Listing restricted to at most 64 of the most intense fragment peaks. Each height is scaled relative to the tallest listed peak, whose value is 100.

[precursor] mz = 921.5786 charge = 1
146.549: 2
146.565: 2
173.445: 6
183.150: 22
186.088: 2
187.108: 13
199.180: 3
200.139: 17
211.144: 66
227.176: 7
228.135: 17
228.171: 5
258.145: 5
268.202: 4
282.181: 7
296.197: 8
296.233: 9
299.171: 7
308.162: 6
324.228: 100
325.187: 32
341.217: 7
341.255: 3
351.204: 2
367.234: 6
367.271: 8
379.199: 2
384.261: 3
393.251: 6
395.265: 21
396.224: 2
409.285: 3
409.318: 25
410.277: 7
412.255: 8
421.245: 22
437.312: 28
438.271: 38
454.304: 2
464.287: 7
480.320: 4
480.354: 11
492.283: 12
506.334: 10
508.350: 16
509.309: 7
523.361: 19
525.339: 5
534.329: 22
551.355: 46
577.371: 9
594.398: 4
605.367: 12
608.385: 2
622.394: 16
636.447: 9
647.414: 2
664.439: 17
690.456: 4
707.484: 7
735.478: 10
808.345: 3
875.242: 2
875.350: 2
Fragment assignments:
y2 +PA 187.108
y3 +A 258.145
b2 +NL 228.135
b3 +P 325.187
b4 +L 438.271
b5 +L 551.355
b6 +I 664.439
b7 +A 735.478
b4-NH3 421.245
b5-NH3 534.329
b6-NH3 647.414
a2 200.139
a4 410.277
a5 523.361
a6 636.447
a7 707.484
internal IAP 282.181
internal LPL 324.228
internal LIAP 395.265
internal LPLL 437.312
internal PLLIA 508.350
Assignment: NLPLLIAPA - almost certain
PTMs: none | Elemental formula: C44H76N10O11 | Theoretical neutral mass: 920.5695 Da | Precursor mass error: +2.0 ppm | Explained intensity: 58% | Backbone bonds with an ion: 6 of 8 | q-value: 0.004 | Source protein: Vasorin (VASN, Q6EMK4) | Protein positions: 573-581 | Organism: Homo sapiens | Measured neutral mass: 920.571 Da | Order not fixed by the main ion series: N1-L2, P8-A9

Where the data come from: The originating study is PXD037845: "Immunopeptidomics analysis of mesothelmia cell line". The sample was sourced from Homo sapiens. The spectra come from peptides that were not subjected to protease digestion. Acquisition instrument: Orbitrap Fusion.